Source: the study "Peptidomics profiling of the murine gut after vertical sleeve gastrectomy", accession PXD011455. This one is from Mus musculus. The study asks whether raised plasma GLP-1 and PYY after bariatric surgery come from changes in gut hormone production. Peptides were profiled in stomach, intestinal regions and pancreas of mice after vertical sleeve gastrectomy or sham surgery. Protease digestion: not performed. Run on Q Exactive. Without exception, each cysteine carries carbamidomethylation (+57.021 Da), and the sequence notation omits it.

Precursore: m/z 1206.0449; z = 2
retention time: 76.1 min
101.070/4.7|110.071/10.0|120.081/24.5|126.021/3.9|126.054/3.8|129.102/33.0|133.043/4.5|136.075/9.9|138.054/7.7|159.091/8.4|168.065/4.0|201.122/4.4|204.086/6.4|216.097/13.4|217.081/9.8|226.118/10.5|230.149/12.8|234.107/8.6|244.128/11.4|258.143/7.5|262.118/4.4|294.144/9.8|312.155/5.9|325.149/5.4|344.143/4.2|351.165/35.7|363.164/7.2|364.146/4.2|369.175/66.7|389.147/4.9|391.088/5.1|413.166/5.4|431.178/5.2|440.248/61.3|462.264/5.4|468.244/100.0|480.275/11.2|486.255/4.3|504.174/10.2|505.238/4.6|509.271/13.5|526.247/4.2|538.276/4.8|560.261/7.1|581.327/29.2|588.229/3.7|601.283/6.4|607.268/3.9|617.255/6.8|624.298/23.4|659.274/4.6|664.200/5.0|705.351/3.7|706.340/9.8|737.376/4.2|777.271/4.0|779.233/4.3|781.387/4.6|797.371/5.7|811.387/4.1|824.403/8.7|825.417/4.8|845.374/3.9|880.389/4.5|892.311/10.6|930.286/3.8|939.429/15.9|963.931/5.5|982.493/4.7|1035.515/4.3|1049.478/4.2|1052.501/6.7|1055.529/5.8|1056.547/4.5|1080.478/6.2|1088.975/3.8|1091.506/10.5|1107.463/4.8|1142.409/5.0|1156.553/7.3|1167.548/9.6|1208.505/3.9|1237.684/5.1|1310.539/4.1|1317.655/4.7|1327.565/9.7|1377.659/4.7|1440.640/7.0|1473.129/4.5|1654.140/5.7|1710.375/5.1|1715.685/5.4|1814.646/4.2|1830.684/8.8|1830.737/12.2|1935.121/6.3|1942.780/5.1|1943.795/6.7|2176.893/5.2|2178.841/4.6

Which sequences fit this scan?
- (-17.03)-QVTGVLDDCLCDIDSIDKFNT, probability 0.99

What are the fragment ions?
234.107 is y2; 509.271 is y4; 624.298 is y5; 737.376 is y6; 824.403 is y7; 939.429 is y8; 1167.548 is y10; 1327.565 is y11; 1440.640 is y12; 1830.737 is y15; 312.155 is b3; 369.175 is b4; 468.244 is b5; 581.327 is b6; 811.387 is b8; 216.097 is y2-H2O; 217.081 is y2-NH3; 363.164 is y3-H2O; 364.146 is y3-NH3; 607.268 is y5-NH3; 1035.515 is y9-NH3; 1310.539 is y11-NH3; 294.144 is b3-H2O; 351.165 is b4-H2O; 1080.478 is b19-H2O²⁺; 440.248 is a5; 201.122 is internal VT; 244.128 is internal DK; 258.143 is internal VTG; 262.118 is internal FN; 344.143 is internal LDD; 389.147 is internal DCL; 391.088 is internal DDC; 431.178 is internal DIDS; 504.174 is internal LDDC; 505.238 is internal DKFN; 101.070 is immonium Q; 120.081 is immonium F; 133.043 is immonium C(cam)

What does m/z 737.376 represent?
The peak at m/z 737.376 is the ion y6, which here means the last 6 residues (IDKFNT), charge 1+.

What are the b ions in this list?
b3, b4, b5, b6 and b8.